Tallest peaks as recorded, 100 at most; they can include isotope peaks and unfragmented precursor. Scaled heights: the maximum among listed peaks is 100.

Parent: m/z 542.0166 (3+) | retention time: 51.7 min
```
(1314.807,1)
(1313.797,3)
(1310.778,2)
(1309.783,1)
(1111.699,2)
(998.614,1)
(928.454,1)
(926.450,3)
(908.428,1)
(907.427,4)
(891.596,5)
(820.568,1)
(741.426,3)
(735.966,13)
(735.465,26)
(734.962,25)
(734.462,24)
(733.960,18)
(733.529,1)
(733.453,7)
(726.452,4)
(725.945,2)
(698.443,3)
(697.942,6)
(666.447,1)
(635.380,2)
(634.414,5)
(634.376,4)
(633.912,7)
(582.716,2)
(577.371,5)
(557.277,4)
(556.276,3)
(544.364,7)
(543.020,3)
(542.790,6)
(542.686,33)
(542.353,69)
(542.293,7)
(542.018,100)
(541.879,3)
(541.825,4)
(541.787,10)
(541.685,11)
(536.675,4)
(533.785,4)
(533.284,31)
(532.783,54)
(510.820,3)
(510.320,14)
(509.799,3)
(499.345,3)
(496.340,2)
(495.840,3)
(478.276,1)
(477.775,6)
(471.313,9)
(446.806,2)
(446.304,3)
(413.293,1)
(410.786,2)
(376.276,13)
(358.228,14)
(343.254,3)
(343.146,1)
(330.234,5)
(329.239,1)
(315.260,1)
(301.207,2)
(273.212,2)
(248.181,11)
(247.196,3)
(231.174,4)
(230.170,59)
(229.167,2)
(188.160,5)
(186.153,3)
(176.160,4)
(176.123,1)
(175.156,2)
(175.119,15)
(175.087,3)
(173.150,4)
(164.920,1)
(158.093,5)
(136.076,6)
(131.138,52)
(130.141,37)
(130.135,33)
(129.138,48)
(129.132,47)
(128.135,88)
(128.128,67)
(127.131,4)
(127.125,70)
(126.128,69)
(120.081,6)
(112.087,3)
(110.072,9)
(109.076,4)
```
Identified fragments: y1 +K[TMT6plex] = 376.276; y2 +K[TMT6plex] = 733.529; y3 +S = 820.568; y3++ = 410.786; y4 +A = 891.596; y4++ = 446.304; y5++ +V = 495.840; y6++ +Y = 577.371; y7++ +L = 633.912; b1 +[TMT6plex]-Q = 358.228; b2 +L = 471.313; b3 +Y = 634.376; a1 = 330.234; precursor+++ = 542.018; immonium Y = 136.076; cleaved tag = 230.170; reporter ion = 126.128; reporter ion = 127.125; reporter ion = 127.131; reporter ion = 128.128; reporter ion = 128.135; reporter ion = 129.132; reporter ion = 129.138; reporter ion = 130.135; reporter ion = 130.141; reporter ion = 131.138; cleaved tag 13C = 231.174; y4++ 13C = 446.806; y5++ 13C = 496.340; precursor+++ 13C = 542.353; precursor+++ 13C2 = 542.686; precursor+++ 13C3 = 543.020; y7++ 13C = 634.414; b3 13C = 635.380
ID: [TMT6plex]-QLYVASK[TMT6plex]K[TMT6plex] 99%
Elemental formula: C67[13C]12H133N14[15N]3O18
Calculated monoisotopic mass: 1623.0328 Da
Mass error: -3.0 ppm
Share of listed intensity explained: 67%
Species: Mus musculus
Order not fixed by the main ion series: none

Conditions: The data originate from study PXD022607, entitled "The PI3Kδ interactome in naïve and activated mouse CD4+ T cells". Sample: Mus musculus. Sample details: material: CD4+ T cell blasts; extract: streptavidin affinity purification; mixed: p110δ-AviTag vs control pull-down, unstimulated vs TCR-stimulated. Digestion enzyme: trypsin. The peptide ions were fragmented by HCD; the mass spectrometer was Q Exactive Plus.